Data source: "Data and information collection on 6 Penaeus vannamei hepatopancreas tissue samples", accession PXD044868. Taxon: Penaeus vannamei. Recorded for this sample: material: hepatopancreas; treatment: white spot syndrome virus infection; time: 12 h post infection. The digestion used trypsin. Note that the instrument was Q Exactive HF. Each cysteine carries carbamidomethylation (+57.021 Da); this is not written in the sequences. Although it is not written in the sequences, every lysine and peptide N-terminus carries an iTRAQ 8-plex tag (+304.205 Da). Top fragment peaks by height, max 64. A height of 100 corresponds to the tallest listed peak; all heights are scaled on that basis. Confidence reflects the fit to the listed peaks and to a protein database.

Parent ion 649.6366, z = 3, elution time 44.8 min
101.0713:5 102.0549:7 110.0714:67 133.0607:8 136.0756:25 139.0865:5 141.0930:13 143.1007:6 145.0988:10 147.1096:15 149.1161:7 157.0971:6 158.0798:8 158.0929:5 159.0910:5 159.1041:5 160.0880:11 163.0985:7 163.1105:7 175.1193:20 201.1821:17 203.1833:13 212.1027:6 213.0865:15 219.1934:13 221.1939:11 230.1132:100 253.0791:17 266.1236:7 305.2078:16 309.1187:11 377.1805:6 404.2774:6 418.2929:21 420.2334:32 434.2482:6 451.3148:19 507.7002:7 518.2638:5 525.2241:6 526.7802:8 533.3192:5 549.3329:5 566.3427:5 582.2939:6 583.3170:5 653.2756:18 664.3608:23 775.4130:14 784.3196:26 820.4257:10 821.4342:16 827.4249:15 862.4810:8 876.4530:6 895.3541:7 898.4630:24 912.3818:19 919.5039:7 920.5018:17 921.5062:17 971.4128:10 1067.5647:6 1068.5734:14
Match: LMDYAHQMGGFCGR
Assignment confidence: 0.99
Mods: only the fixed ones
Monoisotopic mass: 1945.8904 Da
Precursor error: -1.2 ppm
Share of listed intensity explained: 34%
Protein match: RNA helicase (C7M84_010856, A0A423T2W4)
Residues: 857-870
Neutral mass: 1945.888 Da
Order taken from the database: G9-G13
Fragment matches: 110.0714 -> H immonium | 784.3196 -> y7 | 136.0756 -> Y immonium | 898.4630 -> b5 | 664.3608 -> b3 | 418.2929 -> b1 | 175.1193 -> y1 | 912.3818 -> y8 | 653.2756 -> y6 | 827.4249 -> b4 | 895.3541 -> y8-NH3 | 525.2241 -> y9(2+) | 582.2939 -> b7(2+) | 549.3329 -> b2 | 101.0713 -> Q immonium | 518.2638 -> b6(2+) | 158.0929 -> y1-NH3